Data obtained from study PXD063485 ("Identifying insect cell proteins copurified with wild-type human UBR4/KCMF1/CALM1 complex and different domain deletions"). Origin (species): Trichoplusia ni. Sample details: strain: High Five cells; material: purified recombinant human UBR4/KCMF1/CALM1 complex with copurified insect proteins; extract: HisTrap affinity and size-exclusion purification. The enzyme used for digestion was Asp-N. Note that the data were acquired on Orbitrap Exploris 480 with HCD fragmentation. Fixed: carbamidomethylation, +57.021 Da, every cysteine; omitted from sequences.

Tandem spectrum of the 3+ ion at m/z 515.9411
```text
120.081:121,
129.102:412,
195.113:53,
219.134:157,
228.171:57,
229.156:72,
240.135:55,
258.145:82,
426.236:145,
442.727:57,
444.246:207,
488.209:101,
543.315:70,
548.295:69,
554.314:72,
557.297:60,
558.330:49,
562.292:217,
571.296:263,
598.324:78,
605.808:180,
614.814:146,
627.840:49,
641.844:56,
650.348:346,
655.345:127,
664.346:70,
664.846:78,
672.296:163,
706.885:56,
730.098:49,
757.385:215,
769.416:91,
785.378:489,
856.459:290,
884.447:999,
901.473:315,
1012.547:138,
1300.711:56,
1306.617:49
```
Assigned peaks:
219.134	y2
228.171	int. VK
240.135	int. KE-H2O
258.145	int. KE
442.727	b8²⁺
444.246	int. VKES
488.209	b4
562.292	b10-H2O²⁺
571.296	b10²⁺
605.808	b11-H2O²⁺
614.814	b11²⁺
655.345	b12-H2O²⁺
664.346	b12²⁺
664.846	b12²⁺ M+1
672.296	b6
706.885	y13-H2O²⁺
757.385	a7
785.378	b7
884.447	b8
1012.547	b9
Leading candidate: DERSPSIVKESVIS
Match probability: 0.99
Other contenders: -
Modified residues: none
Formula: C65H112N18O25
Bond coverage: 8 of 13
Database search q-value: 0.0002
Protein: Kinesin-like protein KIF20B isoform X1 (LOC113499871, A0A7E5W7P1)
Location: 1107-1120
Organism: Trichoplusia ni
Observed mass: 1544.801 Da